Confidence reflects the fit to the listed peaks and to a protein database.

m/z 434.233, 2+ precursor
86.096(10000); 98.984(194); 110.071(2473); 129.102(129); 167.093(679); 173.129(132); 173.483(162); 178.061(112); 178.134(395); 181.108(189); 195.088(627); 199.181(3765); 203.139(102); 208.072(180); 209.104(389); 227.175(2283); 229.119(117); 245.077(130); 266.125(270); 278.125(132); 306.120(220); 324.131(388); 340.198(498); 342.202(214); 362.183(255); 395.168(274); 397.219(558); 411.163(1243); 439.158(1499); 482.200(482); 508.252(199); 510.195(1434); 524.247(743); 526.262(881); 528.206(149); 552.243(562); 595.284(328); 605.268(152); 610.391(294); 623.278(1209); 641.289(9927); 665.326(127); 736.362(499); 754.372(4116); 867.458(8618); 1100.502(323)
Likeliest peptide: ILDEGHAI, probability 99%
PTMs: none
Calculated monoisotopic mass: 866.4498 Da
Source protein: Helicase-like transcription factor (HLTF, Q14527)
Organism: Homo sapiens
Ion assignments: imm(L/I) (86.10) | imm(H) (110.07) | int(GH-CO) (167.09) | int(HA-CO) (181.11) | int(GH) (195.09) | a2+ (199.18) | y2+ (203.14) | int(HA) (209.10) | b2+ (227.18) | int(LD) (229.12) | int(DE) (245.08) | int(GHA) (266.13) | int(EGH-H2O) (306.12) | int(EGH) (324.13) | y3+ (340.20) | b3+ (342.20) | int(EGHA) (395.17) | y4+ (397.22) | int(DEGH) (439.16) | y5-H2O+ (508.25) | y5+ (526.26) | y6-H2O+ (623.28) | y6+ (641.29) | b6+ (665.33) | b7+ (736.36) | y7+ (754.37) | p+ (867.46)

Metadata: The sample was sourced from Homo sapiens. Note that the peptides were measured with no protease digestion. The instrument used was Orbitrap Fusion.